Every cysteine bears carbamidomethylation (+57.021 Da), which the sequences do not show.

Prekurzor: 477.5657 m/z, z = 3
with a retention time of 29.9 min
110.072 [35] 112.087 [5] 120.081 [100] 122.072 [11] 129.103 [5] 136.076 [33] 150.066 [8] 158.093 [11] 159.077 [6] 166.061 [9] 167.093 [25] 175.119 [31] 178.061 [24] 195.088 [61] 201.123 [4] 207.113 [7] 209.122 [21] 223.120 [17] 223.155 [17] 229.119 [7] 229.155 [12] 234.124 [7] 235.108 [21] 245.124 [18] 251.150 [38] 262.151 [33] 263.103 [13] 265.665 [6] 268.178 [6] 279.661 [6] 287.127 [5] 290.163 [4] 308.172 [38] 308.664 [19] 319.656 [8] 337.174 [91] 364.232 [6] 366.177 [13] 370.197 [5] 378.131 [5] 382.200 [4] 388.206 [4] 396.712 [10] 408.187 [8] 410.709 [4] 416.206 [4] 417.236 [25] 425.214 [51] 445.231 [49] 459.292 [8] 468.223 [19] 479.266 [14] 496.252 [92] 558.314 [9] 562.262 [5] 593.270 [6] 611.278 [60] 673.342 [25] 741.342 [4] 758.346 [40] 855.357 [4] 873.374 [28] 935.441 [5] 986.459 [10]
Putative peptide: GHLHLDFDAYSR 0.99
Monoisotopic mass: 1429.6739 Da
Error: +1.0 ppm
Share of listed intensity explained: 85%
Cleavages seen: 10 of 11
Stretches of unproven order: G1-H2
Annotation: 175.119 y1+, 262.151 y2+, 425.214 y3+, 496.252 y4+, 611.278 y5+, 758.346 y6+, 873.374 y7+, 986.459 y8+, 562.262 y9++, 195.088 b2+, 308.172 b3+, 445.231 b4+, 223.120 b4++, 558.314 b5+, 279.661 b5++, 673.342 b6+, 337.174 b6++, 410.709 b7++, 935.441 b8+, 468.223 b8++, 158.093 y1-NH3+, 245.124 y2-NH3+, 408.187 y3-NH3+, 593.270 y5-H2O+, 855.357 y7-H2O+, 290.163 b3-H2O+, 167.093 a2+, 417.236 a4+, 201.123 int LD-CO, 207.113 int AY-CO, 223.155 int HL-CO, 229.119 int LD, 235.108 int AY, 251.150 int HL, 263.103 int DF, 364.232 int LHL, 366.177 int HLD, 378.131 int DFD, 388.206 int HLH, 110.072 imm H, 112.087 imm R-NH3, 120.081 imm F, 136.076 imm Y

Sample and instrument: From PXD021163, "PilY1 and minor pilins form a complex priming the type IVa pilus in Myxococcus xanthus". The biological material was derived from Myxococcus xanthus DK 1622. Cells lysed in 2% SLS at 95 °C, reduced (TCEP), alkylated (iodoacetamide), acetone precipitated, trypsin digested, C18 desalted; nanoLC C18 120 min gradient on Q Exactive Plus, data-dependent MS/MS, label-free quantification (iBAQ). Experimental condition: strain: DK1622 derivative. Protease used: trypsin.